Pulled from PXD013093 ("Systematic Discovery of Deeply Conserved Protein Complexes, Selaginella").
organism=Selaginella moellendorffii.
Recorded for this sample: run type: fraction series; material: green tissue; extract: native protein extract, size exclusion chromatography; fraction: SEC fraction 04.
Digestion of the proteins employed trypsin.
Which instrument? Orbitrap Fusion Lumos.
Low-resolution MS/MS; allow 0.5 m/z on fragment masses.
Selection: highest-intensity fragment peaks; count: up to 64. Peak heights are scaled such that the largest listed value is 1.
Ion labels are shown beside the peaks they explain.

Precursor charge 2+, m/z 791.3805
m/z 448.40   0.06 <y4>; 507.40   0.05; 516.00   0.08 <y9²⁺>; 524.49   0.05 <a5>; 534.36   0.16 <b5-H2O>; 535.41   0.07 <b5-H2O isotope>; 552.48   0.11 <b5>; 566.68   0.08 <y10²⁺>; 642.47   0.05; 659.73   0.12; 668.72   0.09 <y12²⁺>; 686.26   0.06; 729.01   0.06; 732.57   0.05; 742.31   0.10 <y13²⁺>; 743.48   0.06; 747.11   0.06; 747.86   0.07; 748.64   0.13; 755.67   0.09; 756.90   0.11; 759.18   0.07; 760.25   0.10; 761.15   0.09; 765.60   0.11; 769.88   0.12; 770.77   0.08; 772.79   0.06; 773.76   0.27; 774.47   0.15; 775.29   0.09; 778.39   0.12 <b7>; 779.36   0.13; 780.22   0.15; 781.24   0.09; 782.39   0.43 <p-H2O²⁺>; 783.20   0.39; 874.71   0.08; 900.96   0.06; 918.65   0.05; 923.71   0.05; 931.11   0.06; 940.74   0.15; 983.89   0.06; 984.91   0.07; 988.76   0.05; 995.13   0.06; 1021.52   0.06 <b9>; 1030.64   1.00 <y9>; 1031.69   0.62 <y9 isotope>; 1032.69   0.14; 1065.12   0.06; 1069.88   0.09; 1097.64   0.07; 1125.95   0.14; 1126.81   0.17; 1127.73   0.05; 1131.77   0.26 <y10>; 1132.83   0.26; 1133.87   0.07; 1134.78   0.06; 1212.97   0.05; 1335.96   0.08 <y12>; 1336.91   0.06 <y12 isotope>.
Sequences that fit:
  VFGFTPENEITN[Deamidated]GR [90%]
Theoretical neutral mass: 1580.7471 Da; Precursor mass error: -0.4 ppm; Intensity explained: 42%; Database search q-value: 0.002; Residues the ladder does not order: G3-F4, P6-E7, N8-E9, T11-R14